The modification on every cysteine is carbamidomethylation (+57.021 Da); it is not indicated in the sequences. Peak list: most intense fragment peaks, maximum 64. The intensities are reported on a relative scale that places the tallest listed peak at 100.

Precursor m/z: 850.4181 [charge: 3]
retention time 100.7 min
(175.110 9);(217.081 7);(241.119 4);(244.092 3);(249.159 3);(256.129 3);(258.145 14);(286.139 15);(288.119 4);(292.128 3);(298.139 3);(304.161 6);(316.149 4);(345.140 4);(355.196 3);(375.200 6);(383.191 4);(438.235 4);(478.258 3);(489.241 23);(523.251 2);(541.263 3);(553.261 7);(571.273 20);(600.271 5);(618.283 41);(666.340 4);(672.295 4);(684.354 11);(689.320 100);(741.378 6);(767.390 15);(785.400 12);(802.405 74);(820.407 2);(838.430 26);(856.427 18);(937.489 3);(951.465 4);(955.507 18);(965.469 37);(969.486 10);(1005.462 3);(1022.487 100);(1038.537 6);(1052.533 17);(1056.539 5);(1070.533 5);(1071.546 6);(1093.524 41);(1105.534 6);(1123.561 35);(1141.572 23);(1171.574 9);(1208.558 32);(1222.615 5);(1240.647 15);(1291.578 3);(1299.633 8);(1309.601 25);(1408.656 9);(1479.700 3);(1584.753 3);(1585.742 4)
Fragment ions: 304.161 y2; 375.200 y3; 489.241 y4; 618.283 y5; 689.320 y6; 802.405 y7; 965.469 y8; 1022.487 y9; 1093.524 y10; 1208.558 y11; 1309.601 y12; 1408.656 y13; 1479.700 y14; 286.139 b3; 383.191 b4; 541.263 b6; 741.378 b8; 969.486 b10; 1070.533 b11; 1141.572 b12; 1240.647 b13; 600.271 y5-H2O; 672.295 y6-NH3; 1005.462 y9-NH3; 1291.578 y12-H2O; 523.251 b6-H2O; 1052.533 b11-H2O; 1123.561 b12-H2O; 258.145 a3; 355.196 a4; 217.081 int TD; 244.092 int EN; 256.129 int PGT; 288.119 int TDA; 292.128 int AGY; 298.139 int SLD-H2O; 316.149 int SLD; 345.140 int TDAG; 571.273 int PGTSLD
Assignment: N[+0.9840]GLPGTSLDLTAVTDAGYLAENAER (prob. 98%)
Mass error: +1.2 ppm; Backbone bonds with an ion: 18 of 24; Order taken from the database: N1-L3, G5-T6, S7-L8, D9-L10, E24-R25

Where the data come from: The specimen is from Sordaria macrospora. Experimental condition: strain: R19027 (wild type); genotype: wild type; genome: PRJNA391581; material: mycelium; time: 7 days; medium: BMM liquid medium; method: trypsin digestion, pH 8. Enzyme: trypsin.